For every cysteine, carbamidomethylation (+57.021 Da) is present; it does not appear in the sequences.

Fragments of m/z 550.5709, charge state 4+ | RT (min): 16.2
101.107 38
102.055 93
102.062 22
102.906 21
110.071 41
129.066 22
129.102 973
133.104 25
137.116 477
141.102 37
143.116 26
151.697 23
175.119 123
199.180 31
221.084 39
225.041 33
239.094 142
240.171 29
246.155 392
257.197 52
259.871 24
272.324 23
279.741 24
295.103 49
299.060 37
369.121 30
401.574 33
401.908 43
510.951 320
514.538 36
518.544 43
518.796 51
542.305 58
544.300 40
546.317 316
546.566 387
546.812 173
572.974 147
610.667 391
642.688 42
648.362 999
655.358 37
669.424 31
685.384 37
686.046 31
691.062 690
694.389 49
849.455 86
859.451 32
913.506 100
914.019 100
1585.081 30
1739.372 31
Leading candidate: KKLLADQAEARRSKTKEAR [high]
Calculated mass: 2198.2607 Da
Mass error: -2.8 ppm
Bonds covered: 8 of 18
Precursor neutral mass: 2198.254 Da
Order taken from the database: A5-D6, Q7-E9, A10-E17
Matched peaks: {"y17^3": 648.362, "b2^2": 129.102, "y18^3": 691.062, "y2": 246.155, "y16^3": 610.667, "p-NH3^4 iso1": 546.566, "y13^3": 510.951, "p-NH3^4": 546.317, "p-NH3^4 iso2": 546.812, "y15^3": 572.974, "y1": 175.119, "imm. E": 102.055, "b2": 257.197, "y18^4 iso1": 518.796, "y10^3 iso1": 401.908, "y18^4": 518.544, "a1": 101.107, "y10^3": 401.574, "b6": 669.424, "b2-NH3": 240.171}

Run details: Sample source (organism): Homo sapiens. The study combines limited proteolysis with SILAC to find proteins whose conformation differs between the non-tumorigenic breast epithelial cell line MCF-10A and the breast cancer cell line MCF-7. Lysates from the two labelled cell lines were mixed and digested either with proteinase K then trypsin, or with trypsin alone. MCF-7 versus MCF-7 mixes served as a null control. Experimental condition: material: cell lysate; method: SILAC, Q Exactive; silac pair: MCF-10A vs MCF-7. Protease: trypsin. These are HCD spectra.